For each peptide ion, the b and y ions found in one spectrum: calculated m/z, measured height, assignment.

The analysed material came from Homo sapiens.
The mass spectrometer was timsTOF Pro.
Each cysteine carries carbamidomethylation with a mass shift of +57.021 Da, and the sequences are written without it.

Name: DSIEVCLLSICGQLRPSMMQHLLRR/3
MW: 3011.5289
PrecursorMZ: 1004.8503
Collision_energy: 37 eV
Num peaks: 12
704.292 58 b6
817.376 45 b7
930.460 11 b8
941.987 32 y15 2+
998.529 100 y16 2+
1017.492 90 b9
1042.045 83 y17 2+
1098.587 59 y18 2+
1130.576 47 b10
1155.129 71 y19 2+
1171.619 11 y9
1284.679 31 y21 2+

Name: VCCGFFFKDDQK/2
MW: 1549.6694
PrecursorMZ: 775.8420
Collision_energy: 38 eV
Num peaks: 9
275.171 100 y2
420.137 46 b3
505.225 65 y4
624.227 32 b5
633.320 54 y5
780.389 71 y6
927.457 81 y7
1131.547 16 y9
1291.578 62 y10

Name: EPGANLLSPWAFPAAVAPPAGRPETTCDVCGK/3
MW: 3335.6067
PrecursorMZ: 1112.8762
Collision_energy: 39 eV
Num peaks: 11
582.288 69 b6
695.372 12 b7
782.404 58 b8
822.877 69 y15 2+
943.448 100 y18 2+
1027.493 82 y20 2+
1136.546 58 y22 2+
1278.112 37 y24 2+
1283.642 12 b12
1321.628 80 y25 2+
1380.184 47 b27 2+

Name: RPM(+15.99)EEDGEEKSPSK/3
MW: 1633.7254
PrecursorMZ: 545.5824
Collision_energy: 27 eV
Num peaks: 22
234.145 48 y2
254.161 47 b2
331.198 65 y3
338.187 100 y6 2+
418.230 31 y4
431.219 70 y8 2+
530.239 29 b4
546.325 10 y5
553.254 50 y10 2+
609.259 52 b10 2+
652.775 71 b11 2+
659.282 10 b5
675.367 47 y6
744.817 38 b13 2+
774.309 19 b6
804.410 29 y7
831.330 10 b7
861.431 57 y8
960.373 43 b8
976.458 34 y9
1089.415 53 b9
1217.510 32 b10